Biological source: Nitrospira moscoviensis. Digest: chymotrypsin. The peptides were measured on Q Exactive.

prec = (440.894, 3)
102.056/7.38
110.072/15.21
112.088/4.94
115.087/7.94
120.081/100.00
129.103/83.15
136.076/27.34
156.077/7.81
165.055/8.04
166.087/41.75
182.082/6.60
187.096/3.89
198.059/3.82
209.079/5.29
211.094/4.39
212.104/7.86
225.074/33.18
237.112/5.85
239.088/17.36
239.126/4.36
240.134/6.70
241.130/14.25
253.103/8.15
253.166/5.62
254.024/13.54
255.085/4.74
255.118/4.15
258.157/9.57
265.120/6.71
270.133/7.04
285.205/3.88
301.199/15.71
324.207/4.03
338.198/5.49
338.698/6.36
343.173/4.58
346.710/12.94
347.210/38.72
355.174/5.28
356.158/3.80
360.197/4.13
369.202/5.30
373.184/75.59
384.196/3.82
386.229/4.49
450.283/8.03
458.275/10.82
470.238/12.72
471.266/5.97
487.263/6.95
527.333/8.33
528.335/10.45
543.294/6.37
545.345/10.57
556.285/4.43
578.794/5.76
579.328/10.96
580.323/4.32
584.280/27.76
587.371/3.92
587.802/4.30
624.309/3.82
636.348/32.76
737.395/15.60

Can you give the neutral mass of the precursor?
Take the m/z, subtract 1.00728, multiply what remains by 3, and you get 1319.660 Da.

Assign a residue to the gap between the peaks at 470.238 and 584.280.
The gap equals 114.042 and corresponds to asparagine (N), which has a residue mass of 114.043.

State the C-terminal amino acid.
Phenylalanine, written F.

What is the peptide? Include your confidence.
1. TRDPNTGERKF	firm, 99%

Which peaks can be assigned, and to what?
[(166.087, "y1+ +F"), (450.283, "y3+ +RK"), (579.328, "y4+ +E"), (636.348, "y5+ +G"), (737.395, "y6+ +T"), (369.202, "y6++"), (258.157, "b2+ +TR"), (373.184, "b3+ +D"), (187.096, "b3++"), (470.238, "b4+ +P"), (584.280, "b5+ +N"), (360.197, "y6-H2O++"), (241.130, "b2-NH3+"), (355.174, "b3-H2O+"), (356.158, "b3-NH3+"), (556.285, "a5+"), (212.104, "internal-PN"), (285.205, "internal-RK"), (343.173, "internal-GER"), (471.266, "internal-GERK"), (102.056, "immonium E"), (112.088, "immonium R-NH3"), (120.081, "immonium F")]